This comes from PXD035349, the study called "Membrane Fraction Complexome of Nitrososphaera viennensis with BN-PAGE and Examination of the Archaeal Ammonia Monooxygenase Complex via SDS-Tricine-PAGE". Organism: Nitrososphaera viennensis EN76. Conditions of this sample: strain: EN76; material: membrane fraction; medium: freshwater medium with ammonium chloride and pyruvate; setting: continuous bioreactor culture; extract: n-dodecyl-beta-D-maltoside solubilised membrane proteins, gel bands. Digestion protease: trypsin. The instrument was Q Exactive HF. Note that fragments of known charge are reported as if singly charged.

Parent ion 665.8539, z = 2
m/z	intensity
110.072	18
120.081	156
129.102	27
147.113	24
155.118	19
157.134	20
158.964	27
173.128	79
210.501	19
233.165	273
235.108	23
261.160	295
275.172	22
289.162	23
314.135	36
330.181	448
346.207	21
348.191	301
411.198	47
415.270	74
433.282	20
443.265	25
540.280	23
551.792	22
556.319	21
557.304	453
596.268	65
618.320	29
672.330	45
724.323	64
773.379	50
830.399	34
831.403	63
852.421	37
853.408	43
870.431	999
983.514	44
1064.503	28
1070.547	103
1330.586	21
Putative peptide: LFSIPTDPNAQK (firm)
Modified residues: none
Precursor error: +0.3 ppm
Intensity explained: 86%
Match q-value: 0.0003
Protein: Putative SAM-dependent methyltransferase (NVIE_019750, A0A060HRS8)
Protein's organism: Nitrososphaera viennensis
Measured neutral mass: 1329.693 Da
Stretches of unproven order: L1-F2, P8-N9
Explained peaks:
y1 147.113
y2 275.172
y3 346.207
y5 557.304
y6 672.330
y7 773.379
y8 870.431
y9 983.514
y10 1070.547
b2 261.160
b3 348.191
y1-H2O 129.102
y5-NH3 540.280
y8-H2O 852.421
y8-NH3 853.408
b3-H2O 330.181
b4-H2O 443.265
a2 233.165
internal-FS 235.108
internal-PTD 314.135
internal-PNAQ 411.198
internal-PTDPNA 596.268
F immonium 120.081